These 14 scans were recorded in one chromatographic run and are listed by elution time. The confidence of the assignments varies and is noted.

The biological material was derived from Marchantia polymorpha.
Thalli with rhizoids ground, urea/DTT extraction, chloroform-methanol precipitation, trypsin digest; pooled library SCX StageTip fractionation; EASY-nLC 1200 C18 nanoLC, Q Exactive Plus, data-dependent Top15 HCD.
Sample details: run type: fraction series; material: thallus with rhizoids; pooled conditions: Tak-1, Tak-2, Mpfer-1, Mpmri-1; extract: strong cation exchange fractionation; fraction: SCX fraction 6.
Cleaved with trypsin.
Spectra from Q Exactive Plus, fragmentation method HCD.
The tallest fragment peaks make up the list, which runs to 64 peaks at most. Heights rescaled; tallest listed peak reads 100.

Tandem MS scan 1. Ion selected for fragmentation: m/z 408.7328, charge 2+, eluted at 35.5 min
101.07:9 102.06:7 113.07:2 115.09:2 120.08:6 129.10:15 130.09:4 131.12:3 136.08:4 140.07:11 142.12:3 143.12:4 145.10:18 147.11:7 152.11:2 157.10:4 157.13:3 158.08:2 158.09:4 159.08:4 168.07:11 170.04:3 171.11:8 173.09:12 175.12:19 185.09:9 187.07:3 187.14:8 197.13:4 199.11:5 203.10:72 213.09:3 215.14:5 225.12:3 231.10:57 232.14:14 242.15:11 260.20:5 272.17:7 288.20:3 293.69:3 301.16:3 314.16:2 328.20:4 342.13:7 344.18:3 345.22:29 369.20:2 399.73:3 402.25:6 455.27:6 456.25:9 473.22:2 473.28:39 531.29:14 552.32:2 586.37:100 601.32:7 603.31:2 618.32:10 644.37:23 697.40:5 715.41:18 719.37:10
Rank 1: TAIENLR
ID confidence: low
Close rivals: TALENLR, very low; TLENALR, very low
Fragment ions (first sequence): immonium E (102.06), a2 (145.10), y1-NH3 (158.09), b2 (173.09), y1 (175.12), y2 (288.20), prec-H2O^2+ (399.73), y3 (402.25), y4 (531.29), y5 (644.37), y6-H2O (697.40), y6 (715.41)
Probably co-isolated: TELQLGR, charge 2, m/z 408.73; its peaks: b2 (231.10), y2 (232.14), b3 (344.18), y3 (345.22), y4 (473.28), y5 (586.37)

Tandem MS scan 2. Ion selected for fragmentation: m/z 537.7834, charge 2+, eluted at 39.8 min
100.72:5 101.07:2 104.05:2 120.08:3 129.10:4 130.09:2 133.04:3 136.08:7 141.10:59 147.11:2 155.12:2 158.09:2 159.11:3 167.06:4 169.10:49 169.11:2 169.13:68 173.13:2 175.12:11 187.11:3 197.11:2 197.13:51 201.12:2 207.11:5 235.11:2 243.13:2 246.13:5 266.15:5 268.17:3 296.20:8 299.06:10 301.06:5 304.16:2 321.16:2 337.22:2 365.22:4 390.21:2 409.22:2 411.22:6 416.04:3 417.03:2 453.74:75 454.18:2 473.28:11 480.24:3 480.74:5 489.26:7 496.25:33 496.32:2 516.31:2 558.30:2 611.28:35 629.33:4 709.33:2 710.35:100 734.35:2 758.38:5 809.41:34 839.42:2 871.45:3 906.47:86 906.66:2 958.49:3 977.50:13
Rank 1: PAPVVDSAYR
ID confidence: very high
Modifications: none
Fragment ions: immonium Y (136.08), a2 (141.10), y1-NH3 (158.09), b2 (169.10), internal-PV-CO (169.13), y1 (175.12), internal-PV (197.13), internal-AY-CO (207.11), internal-AY (235.11), b3 (266.15), internal-APV (268.17), internal-PVV (296.20), y2-NH3 (321.16), a4 (337.22), b4 (365.22), y3 (409.22), internal-PVVD (411.22), y8^2+ (453.74), y9-NH3^2+ (480.74), y9^2+ (489.26), y4 (496.25), y5 (611.28), y6 (710.35), y7 (809.41), y8 (906.47), y9 (977.50)

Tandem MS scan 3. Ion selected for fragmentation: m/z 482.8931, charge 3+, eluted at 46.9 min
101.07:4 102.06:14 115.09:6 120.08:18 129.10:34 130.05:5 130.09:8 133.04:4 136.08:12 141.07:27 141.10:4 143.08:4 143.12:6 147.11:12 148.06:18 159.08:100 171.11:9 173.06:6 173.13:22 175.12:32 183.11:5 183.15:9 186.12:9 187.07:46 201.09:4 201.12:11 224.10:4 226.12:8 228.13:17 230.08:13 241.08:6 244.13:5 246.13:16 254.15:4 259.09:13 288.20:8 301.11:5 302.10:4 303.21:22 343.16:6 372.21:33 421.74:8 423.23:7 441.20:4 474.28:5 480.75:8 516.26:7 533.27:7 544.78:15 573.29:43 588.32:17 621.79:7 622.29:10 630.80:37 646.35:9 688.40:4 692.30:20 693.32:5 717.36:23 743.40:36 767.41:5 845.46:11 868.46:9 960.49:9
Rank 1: DADGGADKENWLR
ID confidence: very high
Modifications: none
Fragment ions: immonium E (102.06), a2 (159.08), internal-DG (173.06), y1 (175.12), b2 (187.07), internal-DGG (230.08), internal-DK (244.13), y2 (288.20), internal-ADGG (301.11), b3 (302.10), y6^2+ (423.23), y3 (474.28), y7^2+ (480.75), y8^2+ (516.26), y9^2+ (544.78), y10^2+ (573.29), y4 (588.32), y11-H2O^2+ (621.79), y11-NH3^2+ (622.29), y11^2+ (630.80), y5 (717.36), y6 (845.46), y7 (960.49)

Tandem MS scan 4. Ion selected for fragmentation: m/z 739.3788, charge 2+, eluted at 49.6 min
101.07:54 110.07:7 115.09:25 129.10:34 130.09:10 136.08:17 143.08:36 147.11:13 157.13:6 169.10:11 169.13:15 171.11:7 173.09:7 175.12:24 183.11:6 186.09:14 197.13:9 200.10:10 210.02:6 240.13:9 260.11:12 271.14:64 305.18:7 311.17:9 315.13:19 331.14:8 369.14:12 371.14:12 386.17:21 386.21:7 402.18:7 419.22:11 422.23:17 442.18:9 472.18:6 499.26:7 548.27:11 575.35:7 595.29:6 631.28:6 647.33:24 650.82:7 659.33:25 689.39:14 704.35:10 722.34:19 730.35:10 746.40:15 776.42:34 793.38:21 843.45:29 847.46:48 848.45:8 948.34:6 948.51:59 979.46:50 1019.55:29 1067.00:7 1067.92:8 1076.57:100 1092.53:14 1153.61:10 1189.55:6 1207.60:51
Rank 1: AAQMGATASNSSLLR
ID confidence: very high
Modifications: none
Fragment ions: immonium Q (101.07), a2 (115.09), b2 (143.08), internal-AT (173.09), y1 (175.12), internal-AQ (200.10), internal-QM (260.11), b3 (271.14), internal-AQM (331.14), b4 (402.18), b5-NH3 (442.18), y5 (575.35), b7 (631.28), y13-H2O^2+ (659.33), y6 (689.39), y7 (776.42), y8 (847.46), y9 (948.51), y10 (1019.55), y11 (1076.57), y12 (1207.60)
Probably co-isolated: ANEAIWATNTSSGR, charge 2, m/z 739.35; its peaks: b2 (186.09), b3 (315.13), b4 (386.17), y7 (722.34), y8 (793.38), y9 (979.46)

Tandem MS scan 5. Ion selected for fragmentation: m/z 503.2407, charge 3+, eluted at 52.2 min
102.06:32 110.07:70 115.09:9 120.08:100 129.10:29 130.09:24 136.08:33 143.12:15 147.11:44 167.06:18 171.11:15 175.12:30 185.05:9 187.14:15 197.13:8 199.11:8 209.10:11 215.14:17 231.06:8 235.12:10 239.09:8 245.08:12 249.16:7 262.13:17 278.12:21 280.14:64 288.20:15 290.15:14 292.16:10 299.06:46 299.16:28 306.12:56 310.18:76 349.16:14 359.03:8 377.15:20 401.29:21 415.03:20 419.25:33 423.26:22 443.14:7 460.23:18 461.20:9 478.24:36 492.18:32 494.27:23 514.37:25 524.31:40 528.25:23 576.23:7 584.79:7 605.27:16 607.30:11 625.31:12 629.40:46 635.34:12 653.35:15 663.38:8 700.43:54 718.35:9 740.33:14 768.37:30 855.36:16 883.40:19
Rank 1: AAHPTFDDETIYK
ID confidence: very high
Modifications: none
Fragment ions: immonium E (102.06), immonium H (110.07), a2 (115.09), immonium F (120.08), y1-H2O (129.10), y1-NH3 (130.09), immonium Y (136.08), y1 (147.11), internal-PT-CO (171.11), internal-TI-CO (187.14), internal-TI-H2O (197.13), internal-PT (199.11), internal-AH (209.10), internal-TI (215.14), internal-DD (231.06), internal-HP (235.12), internal-DE (245.08), b3-H2O (262.13), b3 (280.14), y2-H2O (292.16), y2 (310.18), y3 (423.26), b5-H2O (460.23), internal-PTFD (461.20), b5 (478.24), y4 (524.31), internal-PTFDD (576.23), b6-H2O (607.30), b6 (625.31), y5-H2O (635.34), y5 (653.35), b7 (740.33), y6 (768.37), b8 (855.36), y7 (883.40)

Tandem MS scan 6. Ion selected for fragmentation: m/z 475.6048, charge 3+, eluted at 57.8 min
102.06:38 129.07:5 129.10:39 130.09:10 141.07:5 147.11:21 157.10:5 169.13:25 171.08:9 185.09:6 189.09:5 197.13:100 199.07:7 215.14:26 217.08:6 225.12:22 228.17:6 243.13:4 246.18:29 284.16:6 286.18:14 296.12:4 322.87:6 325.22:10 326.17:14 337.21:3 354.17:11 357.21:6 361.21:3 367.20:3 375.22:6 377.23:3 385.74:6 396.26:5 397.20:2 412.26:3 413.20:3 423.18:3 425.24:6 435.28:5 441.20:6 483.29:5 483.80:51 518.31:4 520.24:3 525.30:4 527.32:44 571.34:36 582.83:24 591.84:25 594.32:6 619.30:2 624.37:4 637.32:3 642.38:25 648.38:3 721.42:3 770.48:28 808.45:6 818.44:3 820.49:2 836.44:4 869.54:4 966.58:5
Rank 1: ELESPVKAPVEVK
ID confidence: very high
Modifications: none
Fragment ions: a1 (102.06), y1-H2O (129.10), y1-NH3 (130.09), y1 (147.11), internal-SP-CO (157.10), internal-PV-CO (169.13), internal-SP (185.09), internal-ES-CO (189.09), internal-PV (197.13), internal-ES-H2O (199.07), a2 (215.14), internal-ES (217.08), b2-H2O (225.12), y2-H2O (228.17), b2 (243.13), y2 (246.18), internal-SPV (284.16), y5^2+ (286.18), internal-PVK (325.22), internal-PVE (326.17), b3-H2O (354.17), y3-H2O (357.21), y3 (375.22), y7-NH3^2+ (377.23), y7^2+ (385.74), internal-PVKA (396.26), internal-APVE (397.20), internal-SPVK (412.26), internal-ESPV (413.20), internal-PVEV (425.24), y8^2+ (435.28), b4-H2O (441.20), y9^2+ (483.80), y10-H2O^2+ (518.31), y10^2+ (527.32), y5 (571.34), y11-H2O^2+ (582.83), y11^2+ (591.84), y6-H2O (624.37), b6-H2O (637.32), y6 (642.38), y12^2+ (648.38), y7 (770.48), y8 (869.54)

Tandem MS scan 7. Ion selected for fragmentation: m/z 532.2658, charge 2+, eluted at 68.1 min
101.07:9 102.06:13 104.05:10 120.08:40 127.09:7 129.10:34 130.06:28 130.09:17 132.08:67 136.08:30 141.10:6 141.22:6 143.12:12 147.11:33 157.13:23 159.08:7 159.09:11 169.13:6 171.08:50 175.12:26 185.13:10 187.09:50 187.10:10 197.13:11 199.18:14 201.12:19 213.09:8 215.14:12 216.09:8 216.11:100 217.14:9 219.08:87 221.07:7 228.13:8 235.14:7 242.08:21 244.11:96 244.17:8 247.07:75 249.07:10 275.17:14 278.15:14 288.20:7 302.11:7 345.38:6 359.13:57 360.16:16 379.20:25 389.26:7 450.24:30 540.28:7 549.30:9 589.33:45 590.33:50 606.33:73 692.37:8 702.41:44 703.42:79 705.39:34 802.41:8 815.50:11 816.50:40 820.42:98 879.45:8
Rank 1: GWDVGVATMK
ID confidence: very high
Modifications: none
Fragment ions: immonium M (104.05), y1-H2O (129.10), y1-NH3 (130.09), y1 (147.11), immonium W (159.09), a2 (216.11), internal-GVA (228.13), b2 (244.11), y2 (278.15), b3 (359.13), y3 (379.20), y4 (450.24), y5 (549.30), y6 (606.33), y7 (705.39), y8-H2O (802.41), y8 (820.42)

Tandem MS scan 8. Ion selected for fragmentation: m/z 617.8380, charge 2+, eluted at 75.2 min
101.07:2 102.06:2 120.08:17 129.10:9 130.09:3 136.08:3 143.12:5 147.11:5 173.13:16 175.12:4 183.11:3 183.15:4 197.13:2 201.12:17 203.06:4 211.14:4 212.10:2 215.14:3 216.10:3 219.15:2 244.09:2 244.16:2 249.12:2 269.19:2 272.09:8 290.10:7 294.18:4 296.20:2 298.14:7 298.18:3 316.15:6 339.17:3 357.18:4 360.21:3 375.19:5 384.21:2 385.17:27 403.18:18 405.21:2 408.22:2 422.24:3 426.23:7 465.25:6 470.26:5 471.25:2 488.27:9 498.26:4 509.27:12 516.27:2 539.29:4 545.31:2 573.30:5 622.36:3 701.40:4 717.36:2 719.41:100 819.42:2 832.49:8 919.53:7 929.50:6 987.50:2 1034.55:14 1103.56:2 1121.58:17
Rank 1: ISDSIPLSQFK
ID confidence: very high
Modifications: none
Fragment ions: immonium Q (101.07), immonium F (120.08), y1-H2O (129.10), y1-NH3 (130.09), y1 (147.11), a2 (173.13), b2-H2O (183.11), internal-IP-CO (183.15), b2 (201.12), internal-SD (203.06), internal-IP (211.14), internal-SQ (216.10), internal-SDS-H2O (272.09), internal-SDS (290.10), y2 (294.18), b3-H2O (298.14), internal-SIP (298.18), b3 (316.15), y6^2+ (360.21), a4 (375.19), b4-H2O (385.17), b4 (403.18), y3-NH3 (405.21), y3 (422.24), internal-PLSQ (426.23), a5 (488.27), b5-H2O (498.26), y4 (509.27), b5 (516.27), internal-PLSQF (573.30), y5 (622.36), y6-H2O (701.40), y6 (719.41), y7 (832.49), y8 (919.53), y9 (1034.55), y10-H2O (1103.56), y10 (1121.58)

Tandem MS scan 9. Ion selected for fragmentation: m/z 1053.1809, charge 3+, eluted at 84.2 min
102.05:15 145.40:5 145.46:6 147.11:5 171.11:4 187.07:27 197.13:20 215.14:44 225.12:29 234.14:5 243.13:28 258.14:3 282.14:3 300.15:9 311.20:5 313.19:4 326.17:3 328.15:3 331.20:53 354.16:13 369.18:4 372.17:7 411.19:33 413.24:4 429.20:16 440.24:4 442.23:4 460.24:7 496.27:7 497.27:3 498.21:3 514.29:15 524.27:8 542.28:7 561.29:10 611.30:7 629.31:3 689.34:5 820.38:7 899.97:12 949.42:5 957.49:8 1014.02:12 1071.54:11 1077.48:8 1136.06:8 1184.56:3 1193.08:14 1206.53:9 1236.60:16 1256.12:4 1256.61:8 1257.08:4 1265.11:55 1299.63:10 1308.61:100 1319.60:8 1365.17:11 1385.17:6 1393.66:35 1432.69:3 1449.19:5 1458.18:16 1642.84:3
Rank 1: ELEGLSGSNEDIDRPLLLEQEMQTEPSK
ID confidence: very high
Modifications: none
Fragment ions: a1 (102.05), y1 (147.11), internal-GL (171.11), internal-EG (187.07), a2 (215.14), b2-H2O (225.12), y2 (234.14), b2 (243.13), internal-GLS (258.14), internal-LEG-H2O (282.14), internal-LEG (300.15), y3-H2O (313.19), internal-TEP (328.15), y3 (331.20), b3-H2O (354.16), b3 (372.17), b4-H2O (411.19), internal-LEGL (413.24), b4 (429.20), y4-H2O (442.23), y4 (460.24), a5 (514.29), b5-H2O (524.27), b5 (542.28), y5 (561.29), b6-H2O (611.30), b6 (629.31), y6 (689.34), y7 (820.38), y15^2+ (899.97), y8 (949.42), y16^2+ (957.49), y17^2+ (1014.02), y18^2+ (1071.54), y9 (1077.48), y19^2+ (1136.06), y20-NH3^2+ (1184.56), y20^2+ (1193.08), y10 (1206.53), y21^2+ (1236.60), y22-NH3^2+ (1256.61), y22^2+ (1265.11), y23-H2O^2+ (1299.63), y23^2+ (1308.61), y11 (1319.60), y24^2+ (1365.17), y25-NH3^2+ (1385.17), y12 (1432.69), y26-H2O^2+ (1449.19), y14 (1642.84)

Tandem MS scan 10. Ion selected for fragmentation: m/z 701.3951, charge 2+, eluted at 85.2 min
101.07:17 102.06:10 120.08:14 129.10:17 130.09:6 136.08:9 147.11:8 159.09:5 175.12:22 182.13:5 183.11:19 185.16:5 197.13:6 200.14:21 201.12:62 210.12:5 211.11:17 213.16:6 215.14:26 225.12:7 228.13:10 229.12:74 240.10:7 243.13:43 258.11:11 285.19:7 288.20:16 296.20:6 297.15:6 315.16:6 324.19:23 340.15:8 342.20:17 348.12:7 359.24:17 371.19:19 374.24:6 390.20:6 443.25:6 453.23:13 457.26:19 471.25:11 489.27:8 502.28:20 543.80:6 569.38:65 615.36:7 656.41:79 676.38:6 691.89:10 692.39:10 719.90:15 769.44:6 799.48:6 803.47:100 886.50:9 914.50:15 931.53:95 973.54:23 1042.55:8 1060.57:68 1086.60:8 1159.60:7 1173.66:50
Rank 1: EVLEQFSPLALR
ID confidence: high
Modifications: none
Fragment ions: immonium Q (101.07), a1 (102.06), immonium F (120.08), y1 (175.12), internal-VL-CO (185.16), a2 (201.12), b2-H2O (211.11), internal-VL (213.16), internal-LE-CO (215.14), internal-LE-H2O (225.12), b2 (229.12), internal-EQ-H2O (240.10), internal-LE (243.13), internal-EQ (258.11), y2 (288.20), b3-H2O (324.19), b3 (342.20), y3 (359.24), internal-LEQ (371.19), a4 (443.25), b4-H2O (453.23), y8-H2O^2+ (457.26), b4 (471.25), y5 (569.38), y6 (656.41), y7 (803.47), y8-NH3 (914.50), y8 (931.53), y9 (1060.57), y10 (1173.66)

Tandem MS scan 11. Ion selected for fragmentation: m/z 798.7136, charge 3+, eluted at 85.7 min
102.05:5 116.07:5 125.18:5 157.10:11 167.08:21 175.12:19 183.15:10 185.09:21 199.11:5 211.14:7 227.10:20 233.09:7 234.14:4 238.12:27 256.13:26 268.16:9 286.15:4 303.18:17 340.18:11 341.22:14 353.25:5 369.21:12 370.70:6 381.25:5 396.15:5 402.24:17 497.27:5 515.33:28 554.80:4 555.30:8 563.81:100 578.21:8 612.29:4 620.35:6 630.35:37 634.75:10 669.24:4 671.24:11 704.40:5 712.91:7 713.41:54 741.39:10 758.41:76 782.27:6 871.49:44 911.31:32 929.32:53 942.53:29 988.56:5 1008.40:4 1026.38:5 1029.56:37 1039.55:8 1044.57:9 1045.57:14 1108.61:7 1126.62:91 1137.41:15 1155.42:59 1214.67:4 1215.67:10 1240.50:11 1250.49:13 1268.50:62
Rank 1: EMDSAHEEPELPSAIQDLVQR
ID confidence: very high
Modifications: none
Fragment ions: a1 (102.05), internal-PS-CO (157.10), internal-PS-H2O (167.08), y1 (175.12), internal-LP-CO (183.15), internal-PS (185.09), internal-EP-CO (199.11), internal-LP (211.14), internal-EP (227.10), a2 (233.09), internal-PSA-H2O (238.12), internal-PSA (256.13), y2-NH3 (286.15), y2 (303.18), internal-PEL (340.18), internal-LVQ (341.22), internal-LPSA (369.21), y6-H2O^2+ (370.70), internal-HEE (396.15), y3 (402.24), internal-PSAIQ (497.27), y4 (515.33), y10-H2O^2+ (554.80), y10-NH3^2+ (555.30), y10^2+ (563.81), b10^2+ (578.21), internal-PSAIQD (612.29), y11^2+ (620.35), y5 (630.35), b11^2+ (634.75), b6 (671.24), y6-NH3 (741.39), y6 (758.41), b7-H2O (782.27), y7 (871.49), b8-H2O (911.31), b8 (929.32), y8 (942.53), b9 (1026.38), y9 (1029.56), y10-H2O (1108.61), y10 (1126.62), b10-H2O (1137.41), b10 (1155.42), a11 (1240.50), b11-H2O (1250.49), b11 (1268.50)
Probably co-isolated: VAPLGLGGGLGGLGIESK, charge 2, m/z 797.96; its peaks: y2 (234.14), b3 (268.16), b4 (381.25), y12 (1044.57), y14 (1214.67)

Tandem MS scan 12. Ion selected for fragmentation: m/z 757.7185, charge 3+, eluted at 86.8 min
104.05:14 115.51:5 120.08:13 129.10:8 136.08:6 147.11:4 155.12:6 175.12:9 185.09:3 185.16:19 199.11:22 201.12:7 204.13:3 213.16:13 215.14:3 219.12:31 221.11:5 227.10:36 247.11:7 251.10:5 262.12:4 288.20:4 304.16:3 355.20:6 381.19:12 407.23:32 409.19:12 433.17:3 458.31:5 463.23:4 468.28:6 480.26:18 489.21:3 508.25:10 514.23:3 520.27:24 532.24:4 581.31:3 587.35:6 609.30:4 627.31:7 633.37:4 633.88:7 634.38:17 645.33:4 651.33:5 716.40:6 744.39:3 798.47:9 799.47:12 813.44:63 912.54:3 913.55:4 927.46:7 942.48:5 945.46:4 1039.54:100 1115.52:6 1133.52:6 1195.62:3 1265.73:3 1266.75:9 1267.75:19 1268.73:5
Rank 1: LVSVDMVGGSMGVPEPEEAVIR
ID confidence: very high
Modifications: none
Fragment ions: immonium M (104.05), y1 (175.12), a2 (185.16), internal-PE-CO (199.11), b2 (213.16), internal-PE (227.10), y2 (288.20), y7^2+ (407.23), internal-SVDM (433.17), y4 (458.31), y8-NH3^2+ (463.23), y9^2+ (520.27), y5 (587.35), b6-H2O (627.31), b6 (645.33), y6 (716.40), b7 (744.39), y7 (813.44), b10-H2O (927.46), y8 (942.48), b10 (945.46), y9 (1039.54), b12-H2O (1115.52), b12 (1133.52), y11 (1195.62)

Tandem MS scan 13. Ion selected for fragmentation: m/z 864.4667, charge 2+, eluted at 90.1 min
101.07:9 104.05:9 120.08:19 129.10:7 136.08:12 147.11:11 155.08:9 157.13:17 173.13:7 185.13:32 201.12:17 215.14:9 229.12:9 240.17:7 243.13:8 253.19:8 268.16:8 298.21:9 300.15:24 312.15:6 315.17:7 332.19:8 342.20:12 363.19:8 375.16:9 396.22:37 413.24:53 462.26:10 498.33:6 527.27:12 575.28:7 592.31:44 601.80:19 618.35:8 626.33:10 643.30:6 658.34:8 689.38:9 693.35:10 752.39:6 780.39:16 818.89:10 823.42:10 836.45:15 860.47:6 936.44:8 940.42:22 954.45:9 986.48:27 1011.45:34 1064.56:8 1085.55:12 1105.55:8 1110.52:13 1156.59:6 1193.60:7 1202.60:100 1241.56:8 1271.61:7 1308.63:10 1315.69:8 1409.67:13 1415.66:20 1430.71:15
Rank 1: ALIDLPNMDAETIALK
ID confidence: high
Modifications: none
Fragment ions: immonium M (104.05), y1-H2O (129.10), y1 (147.11), a2 (157.13), b2 (185.13), b3 (298.21), internal-LID (342.20), b4 (413.24), y11^2+ (601.80), y12^2+ (658.34), y8 (860.47), y10 (1105.55), y11 (1202.60), y12 (1315.69), y13 (1430.71)
Probably co-isolated: ISIGSDAVYAAEEYLK, charge 2, m/z 864.94; its peaks: b2 (201.12), y7 (823.42), y8 (986.48), y9 (1085.55), y10 (1156.59), y11 (1271.61), y13 (1415.66)

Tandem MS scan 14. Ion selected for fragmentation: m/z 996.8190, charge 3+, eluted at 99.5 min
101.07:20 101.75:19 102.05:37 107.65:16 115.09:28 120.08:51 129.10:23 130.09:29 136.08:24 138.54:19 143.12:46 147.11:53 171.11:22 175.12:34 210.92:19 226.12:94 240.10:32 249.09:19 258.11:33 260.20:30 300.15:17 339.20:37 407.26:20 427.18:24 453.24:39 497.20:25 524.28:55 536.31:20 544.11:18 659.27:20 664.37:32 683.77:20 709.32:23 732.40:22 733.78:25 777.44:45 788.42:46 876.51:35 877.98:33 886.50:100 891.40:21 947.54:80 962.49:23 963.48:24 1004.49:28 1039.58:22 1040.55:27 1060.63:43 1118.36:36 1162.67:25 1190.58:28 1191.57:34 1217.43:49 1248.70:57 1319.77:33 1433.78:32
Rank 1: EQEQEEDDDVPQLNASTLAVLQEFLK
ID confidence: very high
Modifications: none
Fragment ions: immonium Q (101.07), a1 (102.05), immonium F (120.08), y1-H2O (129.10), y1-NH3 (130.09), internal-AV-CO (143.12), y1 (147.11), internal-AV (171.11), internal-PQ (226.12), b2-H2O (240.10), b2 (258.11), y2 (260.20), internal-PQL (339.20), y3 (407.26), internal-DDVP (427.18), internal-PQLN (453.24), b4-H2O (497.20), internal-PQLNA (524.28), y4 (536.31), y5 (664.37), y6 (777.44), y7 (876.51), y16-NH3^2+ (877.98), y16^2+ (886.50), y8 (947.54), y9 (1060.63), b9 (1118.36), b10 (1217.43), y11 (1248.70), y12 (1319.77), y13 (1433.78)